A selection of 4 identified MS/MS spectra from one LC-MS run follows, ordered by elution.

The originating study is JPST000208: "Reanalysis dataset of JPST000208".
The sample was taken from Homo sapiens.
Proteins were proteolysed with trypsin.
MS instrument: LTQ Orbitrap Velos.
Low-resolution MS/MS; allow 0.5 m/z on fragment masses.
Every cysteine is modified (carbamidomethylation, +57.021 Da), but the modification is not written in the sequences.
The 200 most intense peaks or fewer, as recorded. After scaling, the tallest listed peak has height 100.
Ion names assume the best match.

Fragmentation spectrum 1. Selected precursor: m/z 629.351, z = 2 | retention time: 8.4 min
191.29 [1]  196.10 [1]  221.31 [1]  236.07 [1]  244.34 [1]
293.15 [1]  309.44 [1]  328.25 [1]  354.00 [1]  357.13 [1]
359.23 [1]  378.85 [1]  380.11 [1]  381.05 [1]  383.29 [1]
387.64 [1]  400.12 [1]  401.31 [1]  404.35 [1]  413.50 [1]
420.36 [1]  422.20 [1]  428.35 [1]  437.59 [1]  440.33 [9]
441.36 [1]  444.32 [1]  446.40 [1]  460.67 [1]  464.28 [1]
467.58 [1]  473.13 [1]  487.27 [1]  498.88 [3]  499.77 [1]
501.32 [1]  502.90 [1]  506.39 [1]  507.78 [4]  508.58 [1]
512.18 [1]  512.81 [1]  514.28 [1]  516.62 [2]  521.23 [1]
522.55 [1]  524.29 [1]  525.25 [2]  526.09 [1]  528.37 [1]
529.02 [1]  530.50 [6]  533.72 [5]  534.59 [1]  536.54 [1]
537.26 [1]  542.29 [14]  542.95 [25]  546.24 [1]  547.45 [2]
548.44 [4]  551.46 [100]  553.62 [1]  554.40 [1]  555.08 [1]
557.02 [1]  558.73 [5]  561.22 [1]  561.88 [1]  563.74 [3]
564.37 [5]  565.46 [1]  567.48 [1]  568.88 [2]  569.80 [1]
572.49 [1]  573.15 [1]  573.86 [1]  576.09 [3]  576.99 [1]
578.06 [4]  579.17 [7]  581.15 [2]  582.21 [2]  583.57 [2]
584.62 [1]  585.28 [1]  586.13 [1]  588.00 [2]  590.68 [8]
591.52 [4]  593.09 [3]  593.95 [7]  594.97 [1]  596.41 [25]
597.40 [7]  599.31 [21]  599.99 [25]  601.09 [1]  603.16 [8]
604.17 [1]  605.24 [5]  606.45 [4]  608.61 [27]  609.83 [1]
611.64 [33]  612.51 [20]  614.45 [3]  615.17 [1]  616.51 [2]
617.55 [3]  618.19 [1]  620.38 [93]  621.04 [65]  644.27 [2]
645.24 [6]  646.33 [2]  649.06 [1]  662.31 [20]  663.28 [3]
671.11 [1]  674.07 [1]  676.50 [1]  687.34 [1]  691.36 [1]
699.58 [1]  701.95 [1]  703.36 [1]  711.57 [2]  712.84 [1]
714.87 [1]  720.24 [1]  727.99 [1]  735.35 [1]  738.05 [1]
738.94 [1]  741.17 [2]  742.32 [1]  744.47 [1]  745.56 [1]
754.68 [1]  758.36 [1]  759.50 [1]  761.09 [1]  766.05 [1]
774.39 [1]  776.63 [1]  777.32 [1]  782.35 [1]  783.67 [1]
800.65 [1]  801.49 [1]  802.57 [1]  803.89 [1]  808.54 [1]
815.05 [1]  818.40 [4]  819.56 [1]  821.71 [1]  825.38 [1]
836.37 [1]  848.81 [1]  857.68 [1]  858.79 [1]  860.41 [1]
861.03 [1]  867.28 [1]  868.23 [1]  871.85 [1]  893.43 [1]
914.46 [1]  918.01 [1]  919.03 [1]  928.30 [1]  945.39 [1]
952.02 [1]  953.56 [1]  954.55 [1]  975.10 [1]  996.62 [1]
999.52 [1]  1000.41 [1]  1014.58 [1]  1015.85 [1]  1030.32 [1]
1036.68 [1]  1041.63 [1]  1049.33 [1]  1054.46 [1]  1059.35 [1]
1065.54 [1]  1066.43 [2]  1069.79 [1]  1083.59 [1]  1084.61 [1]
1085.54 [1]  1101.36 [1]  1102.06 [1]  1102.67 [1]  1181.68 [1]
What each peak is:
  551.46 y9(2+)
  620.38 p-18(2+)
  596.41 y5
  662.31 b5
  542.29 b9(2+) or y9-18(2+)
  440.33 y4
  597.40 y5 13C
  645.24 b5-17
  530.50 b4-17
  507.78 y8(2+)
  818.40 b6
  663.28 b5 13C
  711.57 y6
  547.45 b4
  644.27 b5-18
  646.33 b5-17 13C
  441.36 y4 13C
  819.56 b6 13C
Match: RSRFDRPPAR, probability 0.99
Cleavages seen: 5 of 9

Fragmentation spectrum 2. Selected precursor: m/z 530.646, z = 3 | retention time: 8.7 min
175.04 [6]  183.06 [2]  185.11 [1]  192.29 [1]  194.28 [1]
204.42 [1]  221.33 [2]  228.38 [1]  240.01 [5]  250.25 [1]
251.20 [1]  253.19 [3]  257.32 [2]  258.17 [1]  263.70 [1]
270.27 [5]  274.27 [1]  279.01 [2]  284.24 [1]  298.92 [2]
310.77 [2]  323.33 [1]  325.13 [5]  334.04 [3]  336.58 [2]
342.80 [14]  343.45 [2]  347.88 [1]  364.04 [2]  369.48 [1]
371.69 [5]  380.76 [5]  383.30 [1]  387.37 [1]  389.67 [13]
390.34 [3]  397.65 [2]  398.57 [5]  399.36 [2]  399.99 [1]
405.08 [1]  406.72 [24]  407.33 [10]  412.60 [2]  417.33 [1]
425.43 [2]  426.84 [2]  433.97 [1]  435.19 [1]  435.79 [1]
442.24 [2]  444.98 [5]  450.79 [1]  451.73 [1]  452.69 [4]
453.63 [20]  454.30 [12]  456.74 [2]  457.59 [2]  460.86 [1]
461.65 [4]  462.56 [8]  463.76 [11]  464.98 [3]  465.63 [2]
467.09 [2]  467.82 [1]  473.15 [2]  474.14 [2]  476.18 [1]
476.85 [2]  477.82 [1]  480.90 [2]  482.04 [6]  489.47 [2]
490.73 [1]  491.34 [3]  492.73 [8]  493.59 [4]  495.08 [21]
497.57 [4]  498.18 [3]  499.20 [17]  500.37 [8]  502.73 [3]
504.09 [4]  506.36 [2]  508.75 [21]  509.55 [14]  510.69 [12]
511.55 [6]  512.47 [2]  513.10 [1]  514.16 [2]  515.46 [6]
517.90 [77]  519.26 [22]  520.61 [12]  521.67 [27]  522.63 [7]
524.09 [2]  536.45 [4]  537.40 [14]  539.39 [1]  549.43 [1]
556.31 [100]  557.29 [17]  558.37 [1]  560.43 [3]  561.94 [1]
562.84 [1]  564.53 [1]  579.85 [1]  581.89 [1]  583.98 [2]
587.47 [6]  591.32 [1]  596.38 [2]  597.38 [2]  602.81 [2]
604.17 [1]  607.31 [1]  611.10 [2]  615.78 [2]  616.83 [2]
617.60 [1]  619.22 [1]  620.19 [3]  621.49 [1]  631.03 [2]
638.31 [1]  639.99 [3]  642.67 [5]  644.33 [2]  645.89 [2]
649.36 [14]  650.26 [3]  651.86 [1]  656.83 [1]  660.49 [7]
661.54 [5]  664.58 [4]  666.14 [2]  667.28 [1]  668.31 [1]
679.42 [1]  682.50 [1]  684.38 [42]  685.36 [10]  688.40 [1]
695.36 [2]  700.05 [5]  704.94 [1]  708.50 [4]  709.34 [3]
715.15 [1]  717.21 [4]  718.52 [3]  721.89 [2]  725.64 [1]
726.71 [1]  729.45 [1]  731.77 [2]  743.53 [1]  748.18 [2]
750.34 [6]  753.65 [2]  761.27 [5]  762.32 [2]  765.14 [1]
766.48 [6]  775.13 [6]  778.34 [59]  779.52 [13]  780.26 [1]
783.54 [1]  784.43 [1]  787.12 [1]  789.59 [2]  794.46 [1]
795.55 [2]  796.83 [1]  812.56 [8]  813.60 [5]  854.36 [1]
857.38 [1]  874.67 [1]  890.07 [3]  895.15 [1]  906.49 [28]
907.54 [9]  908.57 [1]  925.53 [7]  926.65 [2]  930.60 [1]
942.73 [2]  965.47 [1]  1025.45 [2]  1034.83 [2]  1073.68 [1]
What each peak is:
  556.31 y5
  517.90 b8(2+)
  778.34 b6
  684.38 y6
  906.49 b7
  406.72 y7(2+)
  508.75 b8-18(2+)
  453.63 b7(2+)
  557.29 y5 13C
  499.20 y4
  537.40 b9-18(2+)
  649.36 b5
  342.80 y6(2+)
  779.52 b6 13C
  389.67 b6(2+)
  685.36 y6 13C
  907.54 b7 13C
  812.56 y7
  175.04 y1
  270.27 b2
  813.60 y7 13C
  650.26 b5 13C
  253.19 b2-17
  596.38 y10(2+)
Match: IREHLEKKGPQVR, probability 0.99
Cleavages seen: 8 of 12

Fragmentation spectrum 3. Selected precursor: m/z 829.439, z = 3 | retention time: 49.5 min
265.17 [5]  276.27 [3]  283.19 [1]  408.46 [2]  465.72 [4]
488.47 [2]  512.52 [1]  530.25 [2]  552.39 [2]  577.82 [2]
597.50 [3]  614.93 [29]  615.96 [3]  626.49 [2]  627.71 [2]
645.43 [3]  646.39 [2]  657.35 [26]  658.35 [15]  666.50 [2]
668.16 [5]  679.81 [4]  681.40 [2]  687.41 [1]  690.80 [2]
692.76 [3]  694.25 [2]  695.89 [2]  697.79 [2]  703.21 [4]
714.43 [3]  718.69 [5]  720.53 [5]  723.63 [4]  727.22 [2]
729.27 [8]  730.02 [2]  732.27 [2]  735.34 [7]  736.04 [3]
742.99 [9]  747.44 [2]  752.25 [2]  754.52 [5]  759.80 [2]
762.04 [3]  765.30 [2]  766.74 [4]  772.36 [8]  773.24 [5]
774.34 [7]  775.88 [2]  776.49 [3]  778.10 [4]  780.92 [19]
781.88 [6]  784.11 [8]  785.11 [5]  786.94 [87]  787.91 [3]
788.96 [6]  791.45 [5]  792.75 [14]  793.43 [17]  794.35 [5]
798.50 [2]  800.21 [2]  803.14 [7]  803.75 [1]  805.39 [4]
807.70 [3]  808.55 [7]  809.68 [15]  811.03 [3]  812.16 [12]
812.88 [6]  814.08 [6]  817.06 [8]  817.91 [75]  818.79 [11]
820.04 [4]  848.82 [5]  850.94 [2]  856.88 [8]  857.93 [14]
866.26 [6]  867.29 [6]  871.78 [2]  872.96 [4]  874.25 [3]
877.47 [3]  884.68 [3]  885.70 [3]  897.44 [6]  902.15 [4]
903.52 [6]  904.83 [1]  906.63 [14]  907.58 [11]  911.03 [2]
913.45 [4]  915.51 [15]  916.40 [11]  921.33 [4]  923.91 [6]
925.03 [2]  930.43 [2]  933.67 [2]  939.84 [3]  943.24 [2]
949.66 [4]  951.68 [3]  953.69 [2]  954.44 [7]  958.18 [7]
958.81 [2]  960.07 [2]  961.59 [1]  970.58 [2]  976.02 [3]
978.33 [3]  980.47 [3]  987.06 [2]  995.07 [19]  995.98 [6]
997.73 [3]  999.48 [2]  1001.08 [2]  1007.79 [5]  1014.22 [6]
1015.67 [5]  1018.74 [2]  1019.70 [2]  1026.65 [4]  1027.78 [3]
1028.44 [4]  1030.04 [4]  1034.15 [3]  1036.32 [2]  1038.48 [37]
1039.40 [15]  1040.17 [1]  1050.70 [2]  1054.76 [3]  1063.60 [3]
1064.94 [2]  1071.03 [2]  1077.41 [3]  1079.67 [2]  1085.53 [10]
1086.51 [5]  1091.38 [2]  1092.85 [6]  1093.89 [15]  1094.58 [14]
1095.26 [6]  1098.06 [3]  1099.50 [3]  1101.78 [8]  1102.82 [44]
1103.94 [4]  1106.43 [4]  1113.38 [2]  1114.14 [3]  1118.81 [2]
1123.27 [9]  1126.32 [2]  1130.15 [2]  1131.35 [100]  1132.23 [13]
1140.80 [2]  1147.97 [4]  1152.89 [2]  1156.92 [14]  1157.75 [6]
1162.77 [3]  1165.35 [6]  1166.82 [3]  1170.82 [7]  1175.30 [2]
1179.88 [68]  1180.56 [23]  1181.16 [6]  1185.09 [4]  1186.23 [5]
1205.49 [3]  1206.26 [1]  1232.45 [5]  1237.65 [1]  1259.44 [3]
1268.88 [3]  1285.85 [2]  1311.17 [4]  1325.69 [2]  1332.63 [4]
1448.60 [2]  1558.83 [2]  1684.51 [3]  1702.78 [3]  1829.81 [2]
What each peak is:
  1131.35 y18(2+)
  786.94 y19(3+)
  1179.88 y19(2+)
  1102.82 y17(2+)
  1038.48 y16(2+)
  614.93 y14(3+) or y9(2+)
  657.35 y5
  780.92 y19-18(3+)
  995.07 y15(2+)
  793.43 y12(2+)
  1093.89 y17-18(2+) or y17-17(2+)
  915.51 b15(2+)
  857.93 b14(2+) or y13(2+)
  1156.92 b19(2+)
  906.63 b15-18(2+)
  784.11 y12-18(2+)
  645.43 b6
  1558.83 b13
Match: KPGQSFQEQVEHYRDKLLQR, probability 0.99
Cleavages seen: 10 of 19

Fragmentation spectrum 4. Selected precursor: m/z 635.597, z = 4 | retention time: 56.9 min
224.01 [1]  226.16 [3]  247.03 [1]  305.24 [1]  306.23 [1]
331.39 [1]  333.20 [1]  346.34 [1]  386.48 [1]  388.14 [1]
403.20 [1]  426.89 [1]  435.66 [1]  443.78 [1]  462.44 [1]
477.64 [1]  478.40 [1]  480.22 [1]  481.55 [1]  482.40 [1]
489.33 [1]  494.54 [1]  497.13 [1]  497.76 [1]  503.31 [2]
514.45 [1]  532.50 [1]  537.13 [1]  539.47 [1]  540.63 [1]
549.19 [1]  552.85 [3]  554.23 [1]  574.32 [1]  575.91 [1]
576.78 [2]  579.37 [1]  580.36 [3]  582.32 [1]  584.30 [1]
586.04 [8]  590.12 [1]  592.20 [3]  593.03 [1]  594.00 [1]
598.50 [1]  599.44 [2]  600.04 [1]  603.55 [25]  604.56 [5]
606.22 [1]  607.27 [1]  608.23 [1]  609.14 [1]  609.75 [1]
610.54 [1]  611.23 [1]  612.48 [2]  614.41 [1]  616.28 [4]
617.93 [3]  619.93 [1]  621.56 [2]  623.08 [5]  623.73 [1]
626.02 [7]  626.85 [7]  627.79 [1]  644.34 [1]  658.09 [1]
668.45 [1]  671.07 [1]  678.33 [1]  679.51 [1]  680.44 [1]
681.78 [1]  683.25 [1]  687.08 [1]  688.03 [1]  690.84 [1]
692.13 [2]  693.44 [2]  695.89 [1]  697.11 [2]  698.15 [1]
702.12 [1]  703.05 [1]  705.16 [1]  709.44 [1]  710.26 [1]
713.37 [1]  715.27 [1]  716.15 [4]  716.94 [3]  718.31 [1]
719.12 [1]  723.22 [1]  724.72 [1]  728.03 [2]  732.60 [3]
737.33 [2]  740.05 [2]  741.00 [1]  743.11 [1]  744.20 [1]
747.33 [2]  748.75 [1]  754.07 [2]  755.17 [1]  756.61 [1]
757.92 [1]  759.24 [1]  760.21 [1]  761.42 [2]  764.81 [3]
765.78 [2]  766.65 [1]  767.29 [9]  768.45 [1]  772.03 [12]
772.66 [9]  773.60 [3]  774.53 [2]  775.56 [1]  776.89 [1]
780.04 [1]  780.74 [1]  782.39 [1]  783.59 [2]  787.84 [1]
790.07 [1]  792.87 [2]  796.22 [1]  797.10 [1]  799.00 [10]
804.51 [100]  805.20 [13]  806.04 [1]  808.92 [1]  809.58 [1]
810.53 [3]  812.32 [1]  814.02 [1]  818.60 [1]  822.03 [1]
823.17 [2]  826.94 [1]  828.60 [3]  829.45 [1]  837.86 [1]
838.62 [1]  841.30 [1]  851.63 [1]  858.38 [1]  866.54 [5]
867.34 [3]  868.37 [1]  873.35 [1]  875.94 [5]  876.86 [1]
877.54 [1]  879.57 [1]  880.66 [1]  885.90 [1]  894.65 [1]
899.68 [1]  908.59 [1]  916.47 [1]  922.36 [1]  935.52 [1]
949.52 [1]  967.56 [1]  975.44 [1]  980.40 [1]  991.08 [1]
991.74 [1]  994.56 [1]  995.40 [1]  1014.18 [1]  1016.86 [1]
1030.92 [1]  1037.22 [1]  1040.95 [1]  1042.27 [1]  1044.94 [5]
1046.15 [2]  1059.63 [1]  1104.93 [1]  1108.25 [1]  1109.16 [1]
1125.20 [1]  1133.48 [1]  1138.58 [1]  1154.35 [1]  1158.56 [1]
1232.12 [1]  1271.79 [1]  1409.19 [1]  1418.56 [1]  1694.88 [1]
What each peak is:
  804.51 y20(3+)
  772.03 y19(3+)
  767.29 y6
  586.04 b15-18(3+) or b15-17(3+)
  626.02 b11-18(2+)
  875.94 y14(2+)
  866.54 y7
  1044.94 y17(2+)
  226.16 b2
  828.60 b14-18(2+)
  810.53 y13(2+)
  867.34 y7 13C
  761.42 a7
  768.45 y6 13C
Match: KPPKPQLMANYYNKVSTVFWK, probability 0.99
Cleavages seen: 7 of 20